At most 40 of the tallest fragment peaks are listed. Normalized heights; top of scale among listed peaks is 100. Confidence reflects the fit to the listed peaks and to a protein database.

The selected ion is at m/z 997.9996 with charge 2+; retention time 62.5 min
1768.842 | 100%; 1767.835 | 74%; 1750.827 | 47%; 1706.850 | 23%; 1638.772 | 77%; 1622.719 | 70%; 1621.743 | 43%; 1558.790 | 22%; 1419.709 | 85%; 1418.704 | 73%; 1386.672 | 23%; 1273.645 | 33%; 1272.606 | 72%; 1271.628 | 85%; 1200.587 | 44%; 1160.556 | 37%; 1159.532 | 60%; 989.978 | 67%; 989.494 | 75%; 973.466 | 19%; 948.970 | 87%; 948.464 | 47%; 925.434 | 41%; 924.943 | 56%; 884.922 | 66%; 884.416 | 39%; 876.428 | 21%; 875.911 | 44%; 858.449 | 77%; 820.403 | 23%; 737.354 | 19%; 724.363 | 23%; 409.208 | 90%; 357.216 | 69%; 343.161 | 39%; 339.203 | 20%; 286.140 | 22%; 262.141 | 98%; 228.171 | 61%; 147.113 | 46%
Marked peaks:
- y15 isotope, 1768.84
- y2, 262.14
- y3, 409.21
- y16++ isotope, 948.97
- y12 isotope, 1419.71
- y11, 1271.63
- y14, 1638.77
- precursor-NH3++, 989.49
- y15, 1767.84
- y12, 1418.70
- b3, 357.22
- y15++ isotope, 884.92
- b2, 228.17
- b10, 1159.53
- b16++, 924.94
- y16++, 948.46
- y1, 147.11
- y15-NH3++, 875.91
- y10, 1200.59
- y14-NH3, 1621.74
- y15++, 884.42
- b6, 724.36
- b12, 1386.67
- b3-H2O, 339.20
- b13++, 737.35
- y8, 973.47
Suggested sequence: VKEGYFANIDINSLFDK, carrying a sodium ion in place of a proton (+21.982 Da) at an undetermined site 90%
From protein: PH domain-containing protein DDB_G0275795 (DDB_G0275795, Q1ZXL0)

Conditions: The biological source of the sample is Dictyostelium discoideum. Protease for the digest: trypsin. Instrument and fragmentation method: Q Exactive, HCD.